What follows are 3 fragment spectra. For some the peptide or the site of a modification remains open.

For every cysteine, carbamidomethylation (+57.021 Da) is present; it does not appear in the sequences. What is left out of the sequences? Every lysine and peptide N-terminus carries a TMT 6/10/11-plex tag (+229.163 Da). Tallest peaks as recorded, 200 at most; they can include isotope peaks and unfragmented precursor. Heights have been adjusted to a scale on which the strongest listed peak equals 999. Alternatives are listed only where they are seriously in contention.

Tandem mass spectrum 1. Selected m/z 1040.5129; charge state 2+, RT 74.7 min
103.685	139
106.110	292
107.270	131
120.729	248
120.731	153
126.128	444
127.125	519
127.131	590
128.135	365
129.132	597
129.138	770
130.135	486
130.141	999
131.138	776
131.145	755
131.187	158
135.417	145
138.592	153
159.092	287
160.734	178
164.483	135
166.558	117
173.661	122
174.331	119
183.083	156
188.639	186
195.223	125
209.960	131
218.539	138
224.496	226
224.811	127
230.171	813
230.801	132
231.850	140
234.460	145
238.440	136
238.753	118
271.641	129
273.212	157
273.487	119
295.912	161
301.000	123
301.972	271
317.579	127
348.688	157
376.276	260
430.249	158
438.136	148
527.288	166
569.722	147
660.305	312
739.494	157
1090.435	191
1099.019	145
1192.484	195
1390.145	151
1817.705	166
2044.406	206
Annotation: 130.141 = tag reporter, 230.171 = tag ion, 131.138 = tag reporter, 129.138 = tag reporter, 131.145 = tag reporter, 129.132 = tag reporter, 127.131 = tag reporter, 127.125 = tag reporter, 130.135 = tag reporter, 126.128 = tag reporter, 128.135 = tag reporter, 660.305 = b(4), 159.092 = immonium W, 376.276 = y(1), 1090.435 = b(8), 430.249 = b(2), 273.212 = a(1)
Interpretation: AEDDEDGEWETVVK
Reliability: 40%

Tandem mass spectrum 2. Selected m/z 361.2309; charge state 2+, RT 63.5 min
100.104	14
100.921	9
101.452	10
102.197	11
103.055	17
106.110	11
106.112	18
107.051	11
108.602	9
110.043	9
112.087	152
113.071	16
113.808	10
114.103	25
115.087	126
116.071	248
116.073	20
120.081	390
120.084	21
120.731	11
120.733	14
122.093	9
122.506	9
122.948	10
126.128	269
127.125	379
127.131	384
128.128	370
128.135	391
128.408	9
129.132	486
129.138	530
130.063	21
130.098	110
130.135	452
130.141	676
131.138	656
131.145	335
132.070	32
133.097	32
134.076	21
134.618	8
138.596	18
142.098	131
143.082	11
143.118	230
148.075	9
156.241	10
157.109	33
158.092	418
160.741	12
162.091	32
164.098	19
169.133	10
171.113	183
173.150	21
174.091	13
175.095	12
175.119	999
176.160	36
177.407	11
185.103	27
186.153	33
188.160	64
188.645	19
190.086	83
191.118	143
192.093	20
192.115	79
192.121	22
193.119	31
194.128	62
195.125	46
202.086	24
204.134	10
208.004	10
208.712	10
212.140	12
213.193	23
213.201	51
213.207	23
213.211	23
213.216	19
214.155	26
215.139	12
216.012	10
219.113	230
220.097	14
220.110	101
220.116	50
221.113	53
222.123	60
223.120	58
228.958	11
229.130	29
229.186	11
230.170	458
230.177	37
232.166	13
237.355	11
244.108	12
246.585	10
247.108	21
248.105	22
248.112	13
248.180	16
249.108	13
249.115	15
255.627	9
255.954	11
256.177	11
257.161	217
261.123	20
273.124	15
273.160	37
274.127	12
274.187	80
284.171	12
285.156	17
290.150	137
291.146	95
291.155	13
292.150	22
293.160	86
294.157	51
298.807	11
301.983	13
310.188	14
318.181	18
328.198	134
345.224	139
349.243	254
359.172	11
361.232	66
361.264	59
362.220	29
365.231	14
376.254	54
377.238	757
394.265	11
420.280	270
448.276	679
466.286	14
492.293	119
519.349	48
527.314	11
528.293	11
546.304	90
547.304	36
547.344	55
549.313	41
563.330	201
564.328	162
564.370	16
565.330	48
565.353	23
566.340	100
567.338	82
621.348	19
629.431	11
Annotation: no assignments
Interpretation: no confident match

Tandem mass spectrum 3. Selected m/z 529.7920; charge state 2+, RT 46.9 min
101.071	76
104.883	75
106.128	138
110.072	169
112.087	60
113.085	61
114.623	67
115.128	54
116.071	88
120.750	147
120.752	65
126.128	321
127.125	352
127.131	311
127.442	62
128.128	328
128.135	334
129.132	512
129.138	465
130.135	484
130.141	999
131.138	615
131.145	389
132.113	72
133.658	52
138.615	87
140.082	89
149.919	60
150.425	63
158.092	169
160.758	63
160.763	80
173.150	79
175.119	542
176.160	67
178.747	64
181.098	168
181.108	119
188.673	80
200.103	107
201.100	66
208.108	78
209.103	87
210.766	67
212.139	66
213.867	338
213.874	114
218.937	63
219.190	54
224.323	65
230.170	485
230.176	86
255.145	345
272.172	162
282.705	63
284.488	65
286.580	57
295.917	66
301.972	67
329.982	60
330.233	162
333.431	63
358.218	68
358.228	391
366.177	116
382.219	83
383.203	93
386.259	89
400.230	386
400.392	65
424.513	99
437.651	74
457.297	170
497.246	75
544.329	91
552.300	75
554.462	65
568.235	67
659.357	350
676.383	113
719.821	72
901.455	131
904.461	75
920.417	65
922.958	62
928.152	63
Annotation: 130.141 = tag reporter, 131.138 = tag reporter, 175.119 = y(1), 129.132 = tag reporter, 230.170 = tag ion, 130.135 = tag reporter, 129.138 = tag reporter, 358.228 = b(1), 131.145 = tag reporter, 400.230 = y(3), 127.125 = tag reporter, 659.357 = b(4), 255.145 = y(2)-NH3, 128.135 = tag reporter, 128.128 = tag reporter, 126.128 = tag reporter, 127.131 = tag reporter, 457.297 = b(2), 158.092 = y(1)-NH3, 272.172 = y(2), 330.233 = a(1), 383.203 = y(3)-NH3, 544.329 = b(3), 382.219 = y(3)-H2O, 101.071 = immonium Q, 497.246 = y(4)-H2O, 112.087 = immonium R-NH3
Interpretation: QVSDQPR
Reliability: 85%
Protein match: mRNA-capping enzyme (mRNA-cap, Q9VY44)
Species: Drosophila melanogaster

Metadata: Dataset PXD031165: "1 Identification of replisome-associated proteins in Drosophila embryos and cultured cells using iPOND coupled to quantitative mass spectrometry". The sample comes from Drosophila melanogaster. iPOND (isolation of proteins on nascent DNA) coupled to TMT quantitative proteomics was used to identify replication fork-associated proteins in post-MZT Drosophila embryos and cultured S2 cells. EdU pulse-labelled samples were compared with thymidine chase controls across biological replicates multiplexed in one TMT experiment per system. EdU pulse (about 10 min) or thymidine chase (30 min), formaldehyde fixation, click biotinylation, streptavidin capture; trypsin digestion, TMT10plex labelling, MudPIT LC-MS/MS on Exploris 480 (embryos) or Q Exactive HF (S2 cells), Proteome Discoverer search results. The sample: material: whole embryos; time: 3-5 h after egg laying (post-MZT); extract: iPOND streptavidin pull-down of EdU-labelled nascent chromatin; multiplexed conditions: EdU pulse and thymidine chase replicates. Proteins were cut into peptides with trypsin. Dissociation method: HCD.